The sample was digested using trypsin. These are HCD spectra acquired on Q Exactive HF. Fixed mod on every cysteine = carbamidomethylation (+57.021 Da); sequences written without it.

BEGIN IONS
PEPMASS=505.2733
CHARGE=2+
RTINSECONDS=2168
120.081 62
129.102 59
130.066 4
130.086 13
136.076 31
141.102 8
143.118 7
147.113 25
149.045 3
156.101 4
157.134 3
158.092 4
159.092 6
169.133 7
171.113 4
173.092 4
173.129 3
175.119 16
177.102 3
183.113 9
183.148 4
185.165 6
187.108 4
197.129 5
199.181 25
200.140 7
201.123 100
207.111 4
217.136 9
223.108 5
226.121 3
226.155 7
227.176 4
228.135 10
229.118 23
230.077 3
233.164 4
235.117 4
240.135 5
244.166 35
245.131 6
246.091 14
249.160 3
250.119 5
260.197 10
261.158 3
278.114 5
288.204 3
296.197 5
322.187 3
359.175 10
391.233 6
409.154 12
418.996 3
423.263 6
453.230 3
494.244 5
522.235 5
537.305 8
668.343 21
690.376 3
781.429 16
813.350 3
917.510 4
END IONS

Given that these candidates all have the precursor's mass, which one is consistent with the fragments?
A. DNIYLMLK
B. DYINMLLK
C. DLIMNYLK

Option C, DLIMNYLK. Matches (b and y ions) = 4 for A, 2 for B and 7 for C.

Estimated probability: 99%
Assignments:
a(2): 201.123
y(1)-H2O: 129.102
Y immonium: 136.076
y(1): 147.113
b(2): 229.118
y(5): 668.343
y(6): 781.429
y(1)-NH3: 130.086
int(MNY): 409.154
int(IMN): 359.175
y(2): 260.197
y(4): 537.305
y(3): 423.263
int(IMNY): 522.235